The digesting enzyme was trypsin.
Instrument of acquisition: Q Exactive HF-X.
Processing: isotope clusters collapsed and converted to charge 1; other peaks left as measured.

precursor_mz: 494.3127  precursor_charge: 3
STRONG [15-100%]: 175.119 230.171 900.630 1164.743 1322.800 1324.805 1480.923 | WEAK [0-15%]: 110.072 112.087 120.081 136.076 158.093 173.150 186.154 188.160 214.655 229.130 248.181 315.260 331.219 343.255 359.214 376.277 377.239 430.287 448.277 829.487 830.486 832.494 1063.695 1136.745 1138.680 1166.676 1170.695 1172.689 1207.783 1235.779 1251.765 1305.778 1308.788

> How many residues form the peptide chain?
Number of residues: 9.

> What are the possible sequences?
(tmt)-ISLK(tmt)YTAAR [0.99]

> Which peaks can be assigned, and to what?
112.087 -> immonium R-NH3; 136.076 -> immonium Y; 158.093 -> y1-NH3+; 175.119 -> y1+; 229.130 -> y2-NH3+; 230.171 -> cleaved tag; 315.260 -> a1+; 343.255 -> b1+; 430.287 -> b2+; 900.630 -> b4+; 1063.695 -> b5+; 1136.745 -> a6+; 1138.680 -> y8+; 1164.743 -> b6+; 1207.783 -> a7+; 1235.779 -> b7+; 1480.923 -> precursor+

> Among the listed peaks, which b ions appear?
b1, b2, b4, b5, b6 and b7.

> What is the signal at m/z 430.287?
At m/z 430.287: b2+, corresponding to the first 2 residues (IS), charge 1+.

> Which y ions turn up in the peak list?
y1 and y8.

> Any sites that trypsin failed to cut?
After K4; 1 in total.